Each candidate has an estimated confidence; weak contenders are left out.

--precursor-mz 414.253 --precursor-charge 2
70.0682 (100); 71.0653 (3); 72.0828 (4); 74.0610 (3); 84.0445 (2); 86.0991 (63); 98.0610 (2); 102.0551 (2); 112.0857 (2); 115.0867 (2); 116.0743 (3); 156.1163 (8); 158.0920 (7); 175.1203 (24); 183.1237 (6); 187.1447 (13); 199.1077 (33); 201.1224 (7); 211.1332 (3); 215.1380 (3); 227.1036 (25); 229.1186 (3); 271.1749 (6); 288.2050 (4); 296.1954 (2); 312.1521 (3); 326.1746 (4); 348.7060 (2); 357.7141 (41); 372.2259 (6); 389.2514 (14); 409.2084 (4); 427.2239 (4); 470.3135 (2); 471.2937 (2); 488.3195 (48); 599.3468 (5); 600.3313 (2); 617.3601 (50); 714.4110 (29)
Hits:
1. IPEVTIR - confident
Molecular formula: C37H66N10O11; Calculated mass: 826.4913 Da; Matched intensity: 75%; Protein: L-2-hydroxyglutarate dehydrogenase, mitochondrial (410999, A0A7M7GZX1); Protein positions: 380-386; Species: Apis mellifera; Termini: one end was not made by the enzyme; Order not fixed by the main ion series: none
Annotation:
70.0682 (100) ?; 71.0653 (3) ?; 72.0828 (4) imm. V; 74.0610 (3) imm. T; 84.0445 (2) imm. E-H2O; 86.0991 (63) imm. L/I; 98.0610 (2) ?; 102.0551 (2) imm. E; 112.0857 (2) imm. R-NH3; 115.0867 (2) ?; 116.0743 (3) ?; 156.1163 (8) ?; 158.0920 (7) y(1)-NH3; 175.1203 (24) y(1); 183.1237 (6) ?; 187.1447 (13) internal-TI-CO; 199.1077 (33) internal-PE-CO; 201.1224 (7) internal-VT; 211.1332 (3) ?; 215.1380 (3) internal-TI; 227.1036 (25) internal-PE; 229.1186 (3) internal-EV; 271.1749 (6) y(2)-NH3; 288.2050 (4) y(2); 296.1954 (2) ?; 312.1521 (3) ?; 326.1746 (4) internal-PEV; 348.7060 (2) y(6)-H2O(2+); 357.7141 (41) y(6)(2+); 372.2259 (6) y(3)-NH3; 389.2514 (14) y(3); 409.2084 (4) ?; 427.2239 (4) internal-PEVT; 470.3135 (2) y(4)-H2O; 471.2937 (2) y(4)-NH3; 488.3195 (48) y(4); 599.3468 (5) y(5)-H2O; 600.3313 (2) y(5)-NH3; 617.3601 (50) y(5); 714.4110 (29) y(6)

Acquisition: Biological source: Apis mellifera. Conditions of this sample: material: sperm; time: adult male, 2-3 weeks after emergence; method: MudPIT, strong cation exchange then C18, Agilent QTOF. Proteins were digested with trypsin.